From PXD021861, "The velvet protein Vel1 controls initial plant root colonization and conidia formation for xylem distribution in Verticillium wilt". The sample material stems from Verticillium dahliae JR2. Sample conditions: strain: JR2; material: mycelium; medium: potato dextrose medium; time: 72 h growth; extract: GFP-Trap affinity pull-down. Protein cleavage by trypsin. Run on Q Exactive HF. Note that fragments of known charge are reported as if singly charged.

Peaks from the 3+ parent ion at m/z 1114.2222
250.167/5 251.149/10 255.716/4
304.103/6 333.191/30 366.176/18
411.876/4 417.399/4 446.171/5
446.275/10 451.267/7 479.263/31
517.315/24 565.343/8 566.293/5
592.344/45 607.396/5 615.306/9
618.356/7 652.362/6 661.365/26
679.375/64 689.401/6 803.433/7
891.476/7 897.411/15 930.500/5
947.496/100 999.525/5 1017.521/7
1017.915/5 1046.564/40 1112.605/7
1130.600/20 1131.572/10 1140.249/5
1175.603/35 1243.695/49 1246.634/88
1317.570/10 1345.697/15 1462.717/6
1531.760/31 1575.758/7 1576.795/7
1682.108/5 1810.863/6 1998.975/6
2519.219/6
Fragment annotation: 333.191 y2 | 446.275 y3 | 517.315 y4 | 618.356 y5 | 689.401 y6 | 803.433 y7 | 947.496 y9 | 1046.564 y10 | 1175.603 y11 | 1246.634 y12 | 1345.697 y13 | 1531.760 y15 | 251.149 b2 | 366.176 b3 | 479.263 b4 | 592.344 b5 | 679.375 b6 | 930.500 b9 | 1017.521 b10 | 1130.600 b11 | 1243.695 b12 | 1575.758 b15 | 615.306 y12-NH3 2+ | 661.365 b6-H2O | 999.525 b10-H2O | 1112.605 b11-H2O | 451.267 a4 | 446.171 int IGC(cam)D
What it could be:
1) HLDIISPPGSIIGC(cam)DYAGEVAEVGSNATALWK 99%
Modifications: carbamidomethylation on C14 | Intensity explained: 84% | Backbone bonds with an ion: 22 of 31 | Organism: Verticillium dahliae | Stretches of unproven order: H1-L2, P7-G9, G13-D15, Y16-A17, G18-E19, G24-S25, W31-K32